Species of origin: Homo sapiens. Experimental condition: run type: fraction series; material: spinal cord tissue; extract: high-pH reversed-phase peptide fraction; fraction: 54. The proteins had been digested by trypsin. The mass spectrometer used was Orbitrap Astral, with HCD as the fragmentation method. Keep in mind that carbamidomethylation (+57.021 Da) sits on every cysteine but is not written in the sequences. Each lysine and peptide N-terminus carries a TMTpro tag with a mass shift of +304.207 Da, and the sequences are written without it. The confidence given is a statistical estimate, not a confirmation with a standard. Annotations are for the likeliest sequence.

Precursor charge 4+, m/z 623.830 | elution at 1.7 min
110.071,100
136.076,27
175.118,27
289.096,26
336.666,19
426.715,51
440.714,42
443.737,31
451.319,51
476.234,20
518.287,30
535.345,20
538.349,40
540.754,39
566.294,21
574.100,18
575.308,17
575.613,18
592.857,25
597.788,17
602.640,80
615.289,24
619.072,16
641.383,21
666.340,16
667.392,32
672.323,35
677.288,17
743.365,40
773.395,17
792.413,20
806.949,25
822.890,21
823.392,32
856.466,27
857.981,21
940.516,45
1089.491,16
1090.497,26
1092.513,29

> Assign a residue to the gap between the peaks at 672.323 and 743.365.
The gap comes to 71.042. The residue that fits is alanine (A), residue mass 71.037.

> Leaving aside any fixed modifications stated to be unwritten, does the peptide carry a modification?
No, nothing to report.

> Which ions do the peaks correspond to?
y1 (451.319), y4^2 (535.345), y5^2 (592.857), y6^2 (641.383), y9^2 (806.949), b3 (672.323), b3^2 (336.666), b4 (743.365), b5^2 (440.714), b6^2 (476.234), b7^2 (540.754), immonium H (110.071)

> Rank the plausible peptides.
HDDAHAEMPDDAKK
Chance of being right: 0.99

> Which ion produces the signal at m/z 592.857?
The peak at m/z 592.857 is the ion y5^2, which here means the last 5 residues (DDAKK), charge 2+.

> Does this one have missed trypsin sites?
The number of missed sites is 1: after K13.

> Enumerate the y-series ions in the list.
y1, y4, y5, y6 and y9.

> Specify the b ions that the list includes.
b3, b4, b5, b6 and b7.